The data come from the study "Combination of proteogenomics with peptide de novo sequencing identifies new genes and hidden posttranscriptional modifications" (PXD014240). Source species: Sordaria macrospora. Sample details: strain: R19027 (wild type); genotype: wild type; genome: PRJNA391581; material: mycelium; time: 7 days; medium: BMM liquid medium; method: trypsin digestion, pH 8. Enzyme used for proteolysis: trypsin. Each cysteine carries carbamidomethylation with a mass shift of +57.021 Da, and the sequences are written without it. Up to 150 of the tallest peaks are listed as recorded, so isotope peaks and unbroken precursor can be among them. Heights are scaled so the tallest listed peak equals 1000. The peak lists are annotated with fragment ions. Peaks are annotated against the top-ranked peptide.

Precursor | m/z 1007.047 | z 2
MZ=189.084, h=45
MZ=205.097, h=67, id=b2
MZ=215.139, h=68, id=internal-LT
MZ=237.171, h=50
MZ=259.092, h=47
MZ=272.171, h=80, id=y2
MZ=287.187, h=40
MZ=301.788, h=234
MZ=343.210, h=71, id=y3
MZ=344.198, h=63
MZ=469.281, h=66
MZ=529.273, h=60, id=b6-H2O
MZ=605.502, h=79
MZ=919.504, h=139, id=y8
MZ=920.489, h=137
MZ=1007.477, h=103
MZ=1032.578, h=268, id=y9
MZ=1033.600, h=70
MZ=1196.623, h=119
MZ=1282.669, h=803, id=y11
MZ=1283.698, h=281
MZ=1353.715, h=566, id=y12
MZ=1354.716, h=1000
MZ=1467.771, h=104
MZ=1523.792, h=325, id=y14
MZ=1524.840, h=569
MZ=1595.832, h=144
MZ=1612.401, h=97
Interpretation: GFLTAGIASYLTTFNLAPR - 90%
PTMs: none
Bonds covered: 8 of 18
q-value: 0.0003
Protein match: 6-phosphofructo-2-kinase domain-containing protein (SMACR_02421, A0A8S8ZI60)
Residues: 417-435
Order not fixed by the main ion series: G1-F2, L3-A5, G6-I7, S9-Y10, T12-L16, P18-R19